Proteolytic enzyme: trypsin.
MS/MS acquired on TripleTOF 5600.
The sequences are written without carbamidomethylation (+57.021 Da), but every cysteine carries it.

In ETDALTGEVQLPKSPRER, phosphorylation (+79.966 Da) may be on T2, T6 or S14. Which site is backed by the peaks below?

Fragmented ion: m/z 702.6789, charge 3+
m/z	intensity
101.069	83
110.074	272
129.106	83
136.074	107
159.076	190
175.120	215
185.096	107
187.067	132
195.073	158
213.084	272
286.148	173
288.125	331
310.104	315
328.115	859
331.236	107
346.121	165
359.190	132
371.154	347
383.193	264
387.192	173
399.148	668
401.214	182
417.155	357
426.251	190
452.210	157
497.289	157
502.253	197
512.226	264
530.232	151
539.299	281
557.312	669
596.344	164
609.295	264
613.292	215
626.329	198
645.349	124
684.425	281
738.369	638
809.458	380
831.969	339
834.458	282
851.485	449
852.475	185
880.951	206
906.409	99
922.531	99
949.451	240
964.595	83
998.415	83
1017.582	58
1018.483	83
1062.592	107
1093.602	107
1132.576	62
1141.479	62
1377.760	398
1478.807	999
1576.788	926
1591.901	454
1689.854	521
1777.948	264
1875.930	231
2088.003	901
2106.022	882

The ion evidence from y10(2+) at 645.349, y12(2+) at 738.369 and y7 at 949.451 matches a modified S14 and not a modification on T6. The modification must be on S14, not on T2, to fit y12(2+) at 738.369, y13 at 1576.788 and y14 at 1689.854. Localized to S14: ETDALTGEVQLPKS[Phospho]PRER.

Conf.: very strong
Marked peaks: 175.120 -> y1 +R | 557.312 -> y4 +PRE | 949.451 -> y7 +PKS[Phospho] | 645.349 -> y10(2+) +VQL | 738.369 -> y12(2+) +GE | 1576.788 -> y13 +T | 1689.854 -> y14 +L | 880.951 -> y15(2+) +A | 1875.930 -> y16 +D | 346.121 -> b3 +ETD | 417.155 -> b4 +A | 286.148 -> y2-18 | 539.299 -> y4-18 | 626.329 -> y5-98 | 851.485 -> y7-98 | 426.251 -> y7-98(2+) | 596.344 -> y10-98(2+) | 1377.760 -> y12-98 | 1478.807 -> y13-98 | 1591.901 -> y14-98 | 831.969 -> y15-98(2+) | 1777.948 -> y16-98 | 213.084 -> b2-18 | 328.115 -> b3-18 | 399.148 -> b4-18 | 512.226 -> b5-18 | 613.292 -> b6-18 | 2106.022 -> precursor | 159.076 -> int TG | 101.069 -> immonium Q